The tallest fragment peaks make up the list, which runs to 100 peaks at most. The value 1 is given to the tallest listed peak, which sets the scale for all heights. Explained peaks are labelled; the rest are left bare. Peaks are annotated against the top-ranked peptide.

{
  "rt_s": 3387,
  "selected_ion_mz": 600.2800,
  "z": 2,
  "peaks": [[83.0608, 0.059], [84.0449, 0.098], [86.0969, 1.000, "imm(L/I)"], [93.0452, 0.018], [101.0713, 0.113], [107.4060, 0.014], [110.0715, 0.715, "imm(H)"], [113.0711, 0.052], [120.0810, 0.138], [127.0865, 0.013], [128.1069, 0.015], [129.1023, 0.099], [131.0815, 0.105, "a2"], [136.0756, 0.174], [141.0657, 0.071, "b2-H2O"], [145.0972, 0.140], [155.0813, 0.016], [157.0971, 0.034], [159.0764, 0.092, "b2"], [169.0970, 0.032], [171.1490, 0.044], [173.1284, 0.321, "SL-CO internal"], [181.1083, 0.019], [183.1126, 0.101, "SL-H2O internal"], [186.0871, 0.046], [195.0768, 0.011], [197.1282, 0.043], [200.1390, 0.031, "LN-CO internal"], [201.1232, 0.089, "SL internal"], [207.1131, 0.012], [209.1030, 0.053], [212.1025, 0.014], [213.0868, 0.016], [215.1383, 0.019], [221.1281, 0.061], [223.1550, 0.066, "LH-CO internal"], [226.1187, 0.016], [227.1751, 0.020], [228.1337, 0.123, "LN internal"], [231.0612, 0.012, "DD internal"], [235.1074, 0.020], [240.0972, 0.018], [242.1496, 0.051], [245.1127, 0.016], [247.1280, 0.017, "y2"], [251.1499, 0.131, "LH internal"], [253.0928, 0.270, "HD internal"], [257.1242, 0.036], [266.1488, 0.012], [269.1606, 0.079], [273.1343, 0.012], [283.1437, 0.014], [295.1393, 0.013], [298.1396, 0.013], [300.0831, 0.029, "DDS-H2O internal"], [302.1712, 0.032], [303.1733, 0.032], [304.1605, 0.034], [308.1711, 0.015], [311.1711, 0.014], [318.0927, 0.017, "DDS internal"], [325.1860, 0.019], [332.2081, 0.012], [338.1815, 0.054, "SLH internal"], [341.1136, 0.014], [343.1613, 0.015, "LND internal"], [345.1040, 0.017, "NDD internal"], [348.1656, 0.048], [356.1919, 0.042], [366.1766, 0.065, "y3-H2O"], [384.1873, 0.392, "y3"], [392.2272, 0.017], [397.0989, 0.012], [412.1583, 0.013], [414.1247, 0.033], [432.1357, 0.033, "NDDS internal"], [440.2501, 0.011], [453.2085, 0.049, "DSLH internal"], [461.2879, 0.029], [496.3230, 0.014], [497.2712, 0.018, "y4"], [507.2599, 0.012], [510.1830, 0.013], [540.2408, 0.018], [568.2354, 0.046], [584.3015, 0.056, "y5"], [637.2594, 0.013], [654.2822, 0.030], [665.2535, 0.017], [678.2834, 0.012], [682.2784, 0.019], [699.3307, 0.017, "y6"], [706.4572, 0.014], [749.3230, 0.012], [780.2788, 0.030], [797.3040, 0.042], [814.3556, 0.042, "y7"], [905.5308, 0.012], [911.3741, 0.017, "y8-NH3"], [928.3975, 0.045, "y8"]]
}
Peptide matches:
1) ASLNDDSLHDL | 0.99
Precursor error: -1.0 ppm; Neutral mass: 1198.545 Da; Cleavage: one end was not made by the enzyme; Order taken from the database: A1-S2, D10-L11

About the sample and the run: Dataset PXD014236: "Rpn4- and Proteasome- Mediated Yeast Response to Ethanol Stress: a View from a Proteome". The biological material was derived from Saccharomyces cerevisiae. Experimental condition: medium: YPD. Proteins were digested with trypsin. Analysis was carried out on Q Exactive HF.